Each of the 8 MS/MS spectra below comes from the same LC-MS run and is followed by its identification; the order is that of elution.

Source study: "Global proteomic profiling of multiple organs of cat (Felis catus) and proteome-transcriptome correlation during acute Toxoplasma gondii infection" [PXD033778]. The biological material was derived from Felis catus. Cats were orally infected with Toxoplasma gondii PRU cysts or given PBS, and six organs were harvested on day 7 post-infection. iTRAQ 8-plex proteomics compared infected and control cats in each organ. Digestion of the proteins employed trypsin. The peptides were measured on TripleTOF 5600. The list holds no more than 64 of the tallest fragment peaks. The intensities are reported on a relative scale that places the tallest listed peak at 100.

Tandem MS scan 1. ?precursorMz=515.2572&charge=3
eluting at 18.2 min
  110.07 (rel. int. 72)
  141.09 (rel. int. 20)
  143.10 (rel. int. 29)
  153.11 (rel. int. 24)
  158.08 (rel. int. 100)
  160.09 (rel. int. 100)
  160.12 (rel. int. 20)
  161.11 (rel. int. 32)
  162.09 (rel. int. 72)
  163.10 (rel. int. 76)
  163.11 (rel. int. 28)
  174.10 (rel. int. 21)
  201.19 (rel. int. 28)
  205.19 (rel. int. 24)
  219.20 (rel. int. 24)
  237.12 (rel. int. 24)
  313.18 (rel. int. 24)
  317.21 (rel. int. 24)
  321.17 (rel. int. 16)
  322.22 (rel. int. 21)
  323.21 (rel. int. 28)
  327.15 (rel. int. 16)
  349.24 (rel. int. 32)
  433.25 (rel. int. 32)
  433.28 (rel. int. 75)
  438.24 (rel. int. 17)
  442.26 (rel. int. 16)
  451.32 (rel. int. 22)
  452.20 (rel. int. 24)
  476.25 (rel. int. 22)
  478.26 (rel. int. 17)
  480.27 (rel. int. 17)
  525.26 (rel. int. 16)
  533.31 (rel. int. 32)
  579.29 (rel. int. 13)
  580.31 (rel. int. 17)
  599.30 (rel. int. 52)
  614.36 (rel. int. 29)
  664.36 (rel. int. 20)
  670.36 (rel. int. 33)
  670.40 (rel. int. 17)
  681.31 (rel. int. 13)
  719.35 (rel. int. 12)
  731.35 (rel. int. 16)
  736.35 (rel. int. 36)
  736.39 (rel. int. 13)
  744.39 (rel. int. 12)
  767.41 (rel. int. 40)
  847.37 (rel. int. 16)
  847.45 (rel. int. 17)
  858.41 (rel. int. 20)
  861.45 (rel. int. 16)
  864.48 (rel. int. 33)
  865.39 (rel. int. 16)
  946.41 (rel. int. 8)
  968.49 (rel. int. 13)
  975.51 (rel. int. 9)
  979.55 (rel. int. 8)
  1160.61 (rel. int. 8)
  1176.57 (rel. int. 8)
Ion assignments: H immonium at 110.07, b1 at 433.28, b2 at 580.31, y5 at 599.30, y6 at 736.35, y7-H2O at 847.37, y7 at 865.39
Suggested sequence: (+304.21)-QM(+15.99)VEHGGFYR
Match probability: 99%

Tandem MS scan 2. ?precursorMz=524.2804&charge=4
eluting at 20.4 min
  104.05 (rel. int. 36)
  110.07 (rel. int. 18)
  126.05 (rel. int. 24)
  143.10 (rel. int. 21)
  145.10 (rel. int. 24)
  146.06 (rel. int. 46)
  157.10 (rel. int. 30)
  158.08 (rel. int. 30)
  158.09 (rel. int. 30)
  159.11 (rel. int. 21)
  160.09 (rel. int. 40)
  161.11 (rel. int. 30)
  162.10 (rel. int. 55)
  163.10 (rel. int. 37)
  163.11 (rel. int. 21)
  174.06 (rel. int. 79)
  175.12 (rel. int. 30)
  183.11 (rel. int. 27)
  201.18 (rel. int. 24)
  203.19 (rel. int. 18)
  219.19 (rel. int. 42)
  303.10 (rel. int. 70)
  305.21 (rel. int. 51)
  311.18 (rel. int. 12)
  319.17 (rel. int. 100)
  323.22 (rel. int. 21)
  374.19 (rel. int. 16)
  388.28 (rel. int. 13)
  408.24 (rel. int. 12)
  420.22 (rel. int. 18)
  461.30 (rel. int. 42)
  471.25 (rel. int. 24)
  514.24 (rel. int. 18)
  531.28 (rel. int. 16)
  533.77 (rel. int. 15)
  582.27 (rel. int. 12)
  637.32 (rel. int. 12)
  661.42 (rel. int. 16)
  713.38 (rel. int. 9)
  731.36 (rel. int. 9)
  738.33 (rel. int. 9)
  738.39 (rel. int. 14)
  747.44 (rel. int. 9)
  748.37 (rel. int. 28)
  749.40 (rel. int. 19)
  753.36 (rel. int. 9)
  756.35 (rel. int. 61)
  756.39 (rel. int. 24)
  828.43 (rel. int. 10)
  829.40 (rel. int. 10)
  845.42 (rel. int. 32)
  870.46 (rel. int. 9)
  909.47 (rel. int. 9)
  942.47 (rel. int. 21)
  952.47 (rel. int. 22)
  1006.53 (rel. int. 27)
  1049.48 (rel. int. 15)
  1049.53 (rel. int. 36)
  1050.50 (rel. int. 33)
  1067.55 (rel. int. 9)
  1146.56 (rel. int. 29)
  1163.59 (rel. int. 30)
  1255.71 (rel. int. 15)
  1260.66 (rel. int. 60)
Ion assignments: M immonium at 104.05, a1 at 146.06, y1-NH3 at 158.09, y3++ at 160.09, b1 at 174.06, y1 at 175.12, b2 at 303.10, internal PGR at 311.18, y3 at 319.17, internal PPGR at 408.24, y10++ at 533.77, internal EVK(+304.21) at 661.42, y9-NH3 at 952.47, y11-NH3 at 1146.56, y11 at 1163.59, y12 at 1260.66
Suggested sequence: (+42.01)-MEVK(+304.21)PPPGRPQPDSGR
Match probability: 90%

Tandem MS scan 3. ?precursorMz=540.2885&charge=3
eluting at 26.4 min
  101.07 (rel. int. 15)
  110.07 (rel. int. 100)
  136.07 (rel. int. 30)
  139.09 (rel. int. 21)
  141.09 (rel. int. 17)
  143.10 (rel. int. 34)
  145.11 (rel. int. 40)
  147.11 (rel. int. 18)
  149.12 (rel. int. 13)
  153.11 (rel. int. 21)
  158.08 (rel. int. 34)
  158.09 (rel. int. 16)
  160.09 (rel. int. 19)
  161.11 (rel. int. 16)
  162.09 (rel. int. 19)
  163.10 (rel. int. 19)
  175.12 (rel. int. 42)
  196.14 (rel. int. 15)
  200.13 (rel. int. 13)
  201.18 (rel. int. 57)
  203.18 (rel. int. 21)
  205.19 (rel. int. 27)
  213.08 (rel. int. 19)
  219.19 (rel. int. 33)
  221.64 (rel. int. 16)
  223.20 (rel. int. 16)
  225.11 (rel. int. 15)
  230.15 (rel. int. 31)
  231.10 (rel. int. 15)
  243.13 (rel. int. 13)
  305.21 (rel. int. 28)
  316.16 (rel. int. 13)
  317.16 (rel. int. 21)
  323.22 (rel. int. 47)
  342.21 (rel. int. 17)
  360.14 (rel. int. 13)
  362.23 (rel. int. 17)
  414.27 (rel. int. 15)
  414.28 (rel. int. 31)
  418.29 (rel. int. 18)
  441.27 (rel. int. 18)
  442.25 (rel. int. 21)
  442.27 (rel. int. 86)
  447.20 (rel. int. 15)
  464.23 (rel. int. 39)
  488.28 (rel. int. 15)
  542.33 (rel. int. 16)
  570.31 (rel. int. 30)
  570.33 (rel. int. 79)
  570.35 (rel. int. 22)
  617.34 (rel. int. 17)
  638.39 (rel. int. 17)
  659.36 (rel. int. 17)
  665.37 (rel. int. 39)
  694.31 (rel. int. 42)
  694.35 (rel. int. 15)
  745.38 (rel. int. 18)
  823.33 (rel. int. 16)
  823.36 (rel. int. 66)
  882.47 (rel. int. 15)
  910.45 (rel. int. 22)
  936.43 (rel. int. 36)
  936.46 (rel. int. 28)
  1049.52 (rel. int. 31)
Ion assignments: Q immonium at 101.07, H immonium at 110.07, y1-NH3 at 158.09, y1 at 175.12, b1++ at 221.64, y3-NH3 at 316.16, b3++ at 342.21, internal ETE at 360.14, a1 at 414.28, b1 at 442.27, y4-NH3 at 447.20, y4 at 464.23, a2 at 542.33, b2 at 570.33, y6 at 694.31, y7 at 823.36, y8 at 936.43, y9 at 1049.52
Suggested sequence: (+304.21)-HQLLETEMSAR
Match probability: 99%

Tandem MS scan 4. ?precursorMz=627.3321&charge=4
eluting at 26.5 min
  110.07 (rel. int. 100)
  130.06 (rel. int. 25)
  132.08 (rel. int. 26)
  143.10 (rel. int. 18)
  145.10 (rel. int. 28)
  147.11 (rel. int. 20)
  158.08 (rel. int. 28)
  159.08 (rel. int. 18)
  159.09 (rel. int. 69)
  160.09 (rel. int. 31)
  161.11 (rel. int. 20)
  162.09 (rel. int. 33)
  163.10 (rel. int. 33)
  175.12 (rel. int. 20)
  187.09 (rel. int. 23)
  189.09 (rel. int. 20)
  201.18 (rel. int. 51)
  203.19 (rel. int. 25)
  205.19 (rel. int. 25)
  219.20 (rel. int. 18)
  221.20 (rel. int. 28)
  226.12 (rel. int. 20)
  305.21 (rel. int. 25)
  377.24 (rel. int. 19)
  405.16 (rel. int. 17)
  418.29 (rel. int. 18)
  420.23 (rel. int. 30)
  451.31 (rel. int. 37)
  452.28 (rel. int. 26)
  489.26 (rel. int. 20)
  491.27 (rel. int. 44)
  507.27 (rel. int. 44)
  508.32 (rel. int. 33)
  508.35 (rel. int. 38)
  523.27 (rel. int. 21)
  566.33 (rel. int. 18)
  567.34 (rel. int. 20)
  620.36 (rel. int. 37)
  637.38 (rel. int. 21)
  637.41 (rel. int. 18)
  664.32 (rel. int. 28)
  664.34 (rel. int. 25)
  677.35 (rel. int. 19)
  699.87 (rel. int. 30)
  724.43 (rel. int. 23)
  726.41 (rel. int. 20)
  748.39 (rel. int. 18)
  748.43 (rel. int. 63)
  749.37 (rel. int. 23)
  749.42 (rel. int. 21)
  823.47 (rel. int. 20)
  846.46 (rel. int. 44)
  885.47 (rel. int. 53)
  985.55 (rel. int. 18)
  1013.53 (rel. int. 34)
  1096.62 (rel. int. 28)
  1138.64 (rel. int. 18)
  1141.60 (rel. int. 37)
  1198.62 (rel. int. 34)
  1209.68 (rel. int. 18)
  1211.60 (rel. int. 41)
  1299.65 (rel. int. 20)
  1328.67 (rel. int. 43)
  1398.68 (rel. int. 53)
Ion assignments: H immonium at 110.07, W immonium at 159.09, b2-H2O at 489.26, b2 at 507.27, y2 at 508.35, b3 at 620.36, y3 at 637.38, b9++ at 664.32, y4 at 724.43, b11++ at 749.37, y5 at 823.47, b5 at 885.47, b6 at 1013.53, b7 at 1141.60, b8 at 1198.62, b10 at 1398.68
Suggested sequence: (+304.21)-DSIQHQQGEAVWVSEGK(+304.21)
Match probability: 99%

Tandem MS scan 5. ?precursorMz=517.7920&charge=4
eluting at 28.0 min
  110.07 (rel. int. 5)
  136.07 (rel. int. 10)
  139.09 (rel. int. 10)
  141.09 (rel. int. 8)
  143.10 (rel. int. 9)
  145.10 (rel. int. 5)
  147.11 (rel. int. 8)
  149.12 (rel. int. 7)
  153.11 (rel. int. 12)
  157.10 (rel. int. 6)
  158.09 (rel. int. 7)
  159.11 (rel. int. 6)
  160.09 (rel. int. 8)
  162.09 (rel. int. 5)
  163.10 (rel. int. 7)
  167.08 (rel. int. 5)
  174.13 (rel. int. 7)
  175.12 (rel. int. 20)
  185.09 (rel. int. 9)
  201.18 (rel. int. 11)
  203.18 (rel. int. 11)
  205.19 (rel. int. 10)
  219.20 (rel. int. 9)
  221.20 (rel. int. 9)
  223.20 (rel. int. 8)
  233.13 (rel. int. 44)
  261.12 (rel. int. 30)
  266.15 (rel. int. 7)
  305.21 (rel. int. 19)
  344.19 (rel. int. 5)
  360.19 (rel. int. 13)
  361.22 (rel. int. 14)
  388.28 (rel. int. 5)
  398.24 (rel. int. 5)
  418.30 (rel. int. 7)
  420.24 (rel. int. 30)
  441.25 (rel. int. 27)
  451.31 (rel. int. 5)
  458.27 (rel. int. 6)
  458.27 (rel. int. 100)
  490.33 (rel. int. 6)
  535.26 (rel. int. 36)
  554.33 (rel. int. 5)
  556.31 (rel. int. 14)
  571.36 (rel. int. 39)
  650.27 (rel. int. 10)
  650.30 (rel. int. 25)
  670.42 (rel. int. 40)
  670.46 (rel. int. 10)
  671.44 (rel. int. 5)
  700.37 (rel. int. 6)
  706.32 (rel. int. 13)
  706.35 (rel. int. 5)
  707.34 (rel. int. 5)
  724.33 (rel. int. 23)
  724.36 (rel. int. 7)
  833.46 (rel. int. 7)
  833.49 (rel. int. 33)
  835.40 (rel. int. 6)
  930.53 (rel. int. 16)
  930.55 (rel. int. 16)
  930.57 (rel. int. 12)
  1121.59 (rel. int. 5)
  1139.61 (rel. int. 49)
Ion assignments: Y immonium at 136.07, internal PS-CO at 157.10, y1-NH3 at 158.09, internal PS-H2O at 167.08, y1 at 175.12, internal PS at 185.09, internal PY-CO at 233.13, internal PY at 261.12, y3-NH3 at 344.19, internal PYV at 360.19, y3 at 361.22, b1 at 420.24, y4-NH3 at 441.25, y4 at 458.27, internal GK(+304.21) at 490.33, b2 at 535.26, y5-NH3 at 554.33, y5 at 571.36, y6 at 670.42, b4 at 706.32, y7 at 833.49, y8 at 930.53, b5-NH3 at 1121.59
Suggested sequence: (+304.21)-DDNGK(+304.21)PYVLPSVR
Match probability: 99%

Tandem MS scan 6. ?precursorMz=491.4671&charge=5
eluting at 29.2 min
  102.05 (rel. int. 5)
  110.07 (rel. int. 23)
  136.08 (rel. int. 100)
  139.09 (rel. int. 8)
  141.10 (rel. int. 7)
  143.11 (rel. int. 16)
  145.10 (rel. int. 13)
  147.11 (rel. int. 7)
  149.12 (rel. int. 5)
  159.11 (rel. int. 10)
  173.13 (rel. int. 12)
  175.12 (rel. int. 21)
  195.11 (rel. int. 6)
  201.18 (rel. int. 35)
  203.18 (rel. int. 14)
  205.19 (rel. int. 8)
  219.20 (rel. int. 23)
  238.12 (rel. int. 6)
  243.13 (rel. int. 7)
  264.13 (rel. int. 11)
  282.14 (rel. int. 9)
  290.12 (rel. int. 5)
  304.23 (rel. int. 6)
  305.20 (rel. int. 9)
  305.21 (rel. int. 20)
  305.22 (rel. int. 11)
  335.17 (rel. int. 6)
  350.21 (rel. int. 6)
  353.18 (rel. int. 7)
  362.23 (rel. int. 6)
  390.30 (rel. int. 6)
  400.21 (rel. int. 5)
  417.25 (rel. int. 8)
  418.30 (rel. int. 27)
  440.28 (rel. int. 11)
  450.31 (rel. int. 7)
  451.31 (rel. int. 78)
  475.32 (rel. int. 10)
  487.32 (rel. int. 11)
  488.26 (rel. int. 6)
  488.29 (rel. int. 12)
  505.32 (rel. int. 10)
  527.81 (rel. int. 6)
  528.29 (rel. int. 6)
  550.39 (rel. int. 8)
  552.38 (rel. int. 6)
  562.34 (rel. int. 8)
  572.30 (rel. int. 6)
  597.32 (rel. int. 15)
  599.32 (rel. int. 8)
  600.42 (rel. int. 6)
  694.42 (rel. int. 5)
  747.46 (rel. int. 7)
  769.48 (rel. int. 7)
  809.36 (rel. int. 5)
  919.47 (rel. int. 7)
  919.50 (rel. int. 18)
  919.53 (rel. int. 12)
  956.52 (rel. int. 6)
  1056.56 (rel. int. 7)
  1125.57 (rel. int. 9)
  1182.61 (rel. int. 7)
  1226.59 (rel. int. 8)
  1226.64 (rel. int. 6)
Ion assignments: H immonium at 110.07, Y immonium at 136.08, internal PP at 195.11, internal LE at 243.13, internal PPS-H2O at 264.13, internal PPS at 282.14, whole tag at 305.21, internal PPSA at 353.18, a1 at 390.30, b1 at 418.30, y1 at 451.31, b2-H2O at 487.32, b2 at 505.32, y2 at 550.39, b8++ at 572.30, b4 at 747.46, b6 at 919.50, b7 at 1056.56, b8-H2O at 1125.57, b9-H2O at 1226.64
Suggested sequence: (+304.21)-LSLEGDHSTPPSAYGSVK(+304.21)
Match probability: 90%

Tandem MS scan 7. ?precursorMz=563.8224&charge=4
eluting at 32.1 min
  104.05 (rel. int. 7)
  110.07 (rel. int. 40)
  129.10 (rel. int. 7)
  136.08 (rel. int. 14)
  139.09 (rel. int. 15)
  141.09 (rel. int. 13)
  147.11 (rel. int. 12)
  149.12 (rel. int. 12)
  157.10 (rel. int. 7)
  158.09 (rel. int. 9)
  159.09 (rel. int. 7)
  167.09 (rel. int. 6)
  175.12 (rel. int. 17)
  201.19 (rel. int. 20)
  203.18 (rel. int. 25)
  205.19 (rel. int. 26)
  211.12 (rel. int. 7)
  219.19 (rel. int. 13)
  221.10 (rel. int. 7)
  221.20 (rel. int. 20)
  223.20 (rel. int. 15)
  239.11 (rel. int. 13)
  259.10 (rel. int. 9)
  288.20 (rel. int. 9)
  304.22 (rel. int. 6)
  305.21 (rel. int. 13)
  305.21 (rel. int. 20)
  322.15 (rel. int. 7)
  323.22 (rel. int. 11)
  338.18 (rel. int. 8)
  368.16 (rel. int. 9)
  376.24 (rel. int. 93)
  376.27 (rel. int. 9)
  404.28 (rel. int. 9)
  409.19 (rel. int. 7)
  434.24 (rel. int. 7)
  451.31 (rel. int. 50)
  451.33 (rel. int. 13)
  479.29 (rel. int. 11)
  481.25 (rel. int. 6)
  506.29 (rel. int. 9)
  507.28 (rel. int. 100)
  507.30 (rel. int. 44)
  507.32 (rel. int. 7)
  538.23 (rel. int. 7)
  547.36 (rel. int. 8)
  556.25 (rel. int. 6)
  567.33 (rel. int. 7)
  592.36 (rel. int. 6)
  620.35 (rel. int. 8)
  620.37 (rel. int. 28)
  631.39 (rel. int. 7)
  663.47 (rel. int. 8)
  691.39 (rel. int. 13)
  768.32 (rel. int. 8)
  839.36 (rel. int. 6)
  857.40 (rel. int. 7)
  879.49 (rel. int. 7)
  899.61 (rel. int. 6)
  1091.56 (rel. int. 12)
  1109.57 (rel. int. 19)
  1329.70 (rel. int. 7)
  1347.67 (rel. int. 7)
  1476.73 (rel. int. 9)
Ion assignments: M immonium at 104.05, H immonium at 110.07, whole tag at 305.21, b1 at 376.24, y1 at 451.31, a2 at 479.29, b2 at 507.30, a3 at 592.36, b3 at 620.37, y3 at 663.47, b6 at 879.49, b8-H2O at 1091.56, b8 at 1109.57, b10-H2O at 1329.70, b10 at 1347.67, b11 at 1476.73
Suggested sequence: (+304.21)-AMIATSETHTELVIK(+304.21)
Match probability: 99%

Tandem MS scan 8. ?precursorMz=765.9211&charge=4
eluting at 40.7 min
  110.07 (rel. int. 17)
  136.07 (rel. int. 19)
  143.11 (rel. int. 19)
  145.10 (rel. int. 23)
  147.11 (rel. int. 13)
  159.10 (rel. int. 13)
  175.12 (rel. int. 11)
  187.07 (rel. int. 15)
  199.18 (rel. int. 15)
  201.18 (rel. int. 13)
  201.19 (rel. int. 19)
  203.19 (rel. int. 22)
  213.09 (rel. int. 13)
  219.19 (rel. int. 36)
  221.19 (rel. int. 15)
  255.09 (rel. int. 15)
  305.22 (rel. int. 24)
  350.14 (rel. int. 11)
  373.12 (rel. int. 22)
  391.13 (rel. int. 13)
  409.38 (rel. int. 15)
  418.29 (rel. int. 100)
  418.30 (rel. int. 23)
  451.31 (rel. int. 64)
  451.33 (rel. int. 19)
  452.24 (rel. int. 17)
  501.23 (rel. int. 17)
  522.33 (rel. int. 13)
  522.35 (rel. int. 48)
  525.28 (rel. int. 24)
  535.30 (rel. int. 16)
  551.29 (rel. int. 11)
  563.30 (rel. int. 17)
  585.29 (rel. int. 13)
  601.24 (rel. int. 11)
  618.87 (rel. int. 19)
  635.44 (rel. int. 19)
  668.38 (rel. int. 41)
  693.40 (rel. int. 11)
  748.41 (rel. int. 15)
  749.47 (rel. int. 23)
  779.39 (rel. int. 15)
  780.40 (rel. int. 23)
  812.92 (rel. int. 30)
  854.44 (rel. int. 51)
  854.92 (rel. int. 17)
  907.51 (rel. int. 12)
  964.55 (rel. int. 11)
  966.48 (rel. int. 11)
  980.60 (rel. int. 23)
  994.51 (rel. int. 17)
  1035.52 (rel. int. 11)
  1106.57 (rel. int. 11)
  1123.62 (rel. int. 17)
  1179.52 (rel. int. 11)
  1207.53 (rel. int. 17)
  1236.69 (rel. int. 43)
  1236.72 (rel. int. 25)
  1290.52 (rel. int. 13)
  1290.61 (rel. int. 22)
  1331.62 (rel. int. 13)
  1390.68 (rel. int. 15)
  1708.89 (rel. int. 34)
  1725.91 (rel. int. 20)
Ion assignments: H immonium at 110.07, internal C(+57.02)ET at 391.13, b1 at 418.30, y1 at 451.31, y2 at 522.35, internal PQSHI at 563.30, y3 at 635.44, b9++ at 668.38, b10++ at 748.41, y4 at 749.47, b11++ at 812.92, b12-H2O++ at 854.44, b6 at 980.60, y8 at 1123.62, b8 at 1236.69, y9 at 1236.72, b12-NH3 at 1708.89, b12 at 1725.91
Suggested sequence: (+304.21)-IPQSHIQQVC(+57.02)ETVLTSGENLAK(+304.21)
Match probability: 99%